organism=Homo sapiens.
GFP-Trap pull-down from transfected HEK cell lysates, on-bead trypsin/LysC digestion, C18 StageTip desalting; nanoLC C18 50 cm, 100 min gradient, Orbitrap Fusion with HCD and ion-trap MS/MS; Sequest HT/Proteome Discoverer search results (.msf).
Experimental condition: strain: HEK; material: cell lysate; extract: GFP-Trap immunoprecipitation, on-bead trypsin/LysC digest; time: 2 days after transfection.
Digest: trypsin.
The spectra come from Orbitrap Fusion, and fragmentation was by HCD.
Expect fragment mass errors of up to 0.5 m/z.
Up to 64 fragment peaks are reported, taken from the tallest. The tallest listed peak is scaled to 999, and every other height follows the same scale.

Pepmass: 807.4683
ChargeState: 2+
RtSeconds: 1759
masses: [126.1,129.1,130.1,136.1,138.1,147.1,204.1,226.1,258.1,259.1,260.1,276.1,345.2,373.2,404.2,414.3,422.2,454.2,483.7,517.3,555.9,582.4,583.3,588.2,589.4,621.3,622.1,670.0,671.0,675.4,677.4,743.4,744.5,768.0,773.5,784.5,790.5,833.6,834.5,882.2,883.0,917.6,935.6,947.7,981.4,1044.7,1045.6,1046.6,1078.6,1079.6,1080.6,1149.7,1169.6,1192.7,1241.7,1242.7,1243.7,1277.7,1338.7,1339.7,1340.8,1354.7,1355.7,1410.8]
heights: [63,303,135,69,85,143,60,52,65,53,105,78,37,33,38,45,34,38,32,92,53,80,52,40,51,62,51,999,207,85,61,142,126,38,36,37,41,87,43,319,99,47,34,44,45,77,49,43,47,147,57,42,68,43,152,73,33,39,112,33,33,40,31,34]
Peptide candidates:
* KFPPVKEAAESGIIK 99%
Monoisotopic mass: 1612.9188 Da; Precursor mass error: +2.0 ppm; Bonds covered: 7 of 14; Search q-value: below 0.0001; Observed mass: 1612.922 Da
Fragment assignments: 129.1 is y1-18; 147.1 is y1; 258.1 is b2-18; 260.1 is y2; 276.1 is b2; 345.2 is a3; 517.3 is y5; 670.0 is y13^2; 743.4 is y14^2; 917.6 is y9; 1079.6 is b10-18; 1241.7 is y12; 1242.7 is y12 M+1; 1338.7 is y13; 1339.7 is y13 M+1; 1354.7 is b13; 1355.7 is b13 M+1